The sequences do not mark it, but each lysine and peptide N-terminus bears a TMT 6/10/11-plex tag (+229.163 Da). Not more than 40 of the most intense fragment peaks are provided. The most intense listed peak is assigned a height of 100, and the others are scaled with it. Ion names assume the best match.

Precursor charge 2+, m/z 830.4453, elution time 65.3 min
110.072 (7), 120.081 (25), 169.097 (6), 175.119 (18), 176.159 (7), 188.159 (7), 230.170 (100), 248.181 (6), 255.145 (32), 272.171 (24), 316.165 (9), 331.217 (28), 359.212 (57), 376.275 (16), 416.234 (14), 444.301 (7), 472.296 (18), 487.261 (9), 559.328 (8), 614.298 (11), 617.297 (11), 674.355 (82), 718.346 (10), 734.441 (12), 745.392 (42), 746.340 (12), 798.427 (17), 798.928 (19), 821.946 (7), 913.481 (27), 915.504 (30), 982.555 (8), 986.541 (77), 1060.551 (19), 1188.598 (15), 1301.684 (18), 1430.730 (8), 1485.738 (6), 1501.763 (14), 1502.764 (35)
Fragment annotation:
mz,ion
175.119,y1 +R
272.171,y2 +P
487.261,y4 +SQ
915.504,y8
986.541,y9 +A
1188.598,y11 +SD
1301.684,y12 +L
359.212,b1 +E
472.296,b2 +L
559.328,b3 +S
674.355,b4 +D
745.392,b5 +A
913.481,b7 +PA
1060.551,b8 +F
255.145,y2-NH3
331.217,a1
444.301,a2
169.097,int. AP
316.165,int. PAF
120.081,immonium F
230.170,tag ion
Top hit: ELSDAPAFISQPR, 0.99
PTMs: only the fixed ones
Molecular formula: C71[13C]4H119N18[15N]O23
Theoretical neutral mass: 1658.8831 Da
Precursor error: -4.2 ppm
Explained intensity: 74%
Measured neutral mass: 1658.876 Da
Order not shown by the fragments: P6-A7, S10-Q11

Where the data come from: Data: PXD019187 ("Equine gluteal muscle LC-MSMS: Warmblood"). The sample originates from Equus caballus. The study asks which molecular changes drive myofibrillar myopathy (MFM) in Warmblood horses. Gluteus medius biopsies from 5 MFM and 4 control Warmblood horses were profiled by TMT10 quantitative proteomics alongside a separate mRNA-seq dataset. Sample conditions: strain: Warmblood; material: gluteus medius muscle; mixed groups: myofibrillar myopathy and control horses in one TMT10 set; extract: RIPA buffer protein extract, tryptic peptides. enzyme=trypsin. MS instrument: Q Exactive HF.